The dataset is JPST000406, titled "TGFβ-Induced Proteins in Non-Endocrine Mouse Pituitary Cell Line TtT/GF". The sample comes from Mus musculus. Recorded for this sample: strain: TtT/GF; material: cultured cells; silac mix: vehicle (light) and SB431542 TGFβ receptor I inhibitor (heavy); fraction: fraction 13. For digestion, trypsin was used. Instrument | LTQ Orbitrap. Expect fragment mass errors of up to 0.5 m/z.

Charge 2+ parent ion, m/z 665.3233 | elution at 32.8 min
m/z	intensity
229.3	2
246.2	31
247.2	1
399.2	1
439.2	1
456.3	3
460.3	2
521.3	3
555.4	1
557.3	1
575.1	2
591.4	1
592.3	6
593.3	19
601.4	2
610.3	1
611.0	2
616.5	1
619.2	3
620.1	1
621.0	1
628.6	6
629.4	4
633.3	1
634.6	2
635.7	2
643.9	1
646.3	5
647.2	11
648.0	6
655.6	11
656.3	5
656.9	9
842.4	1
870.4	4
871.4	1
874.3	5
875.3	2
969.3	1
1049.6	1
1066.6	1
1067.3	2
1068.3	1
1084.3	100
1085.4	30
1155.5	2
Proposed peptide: GAGNRPGMEVDAR (prob. 99%)
Modified residues: none
Elemental formula: C52H88N20O19S
Calculated monoisotopic mass: 1328.6255 Da
Precursor mass error: +4.9 ppm
Share of listed intensity explained: 71%
Protein match: Dihydropyrimidinase-like 3 (Dpysl3, E9PWE8)
Location: 74-86
Organism: Mus musculus
Ion assignments: 246.2 y2+, 460.3 y4+, 874.3 y8+, 456.3 b5+, 870.4 b9+, 1084.3 b11+, 229.3 y2-NH3+, 592.3 b7-H2O+, 593.3 b7-NH3+, 1067.3 b11-NH3+, 656.3 p-H2O++, 871.4 b9+ iso1, 875.3 y8+ iso1, 1068.3 b11-NH3+ iso1, 1085.4 b11+ iso1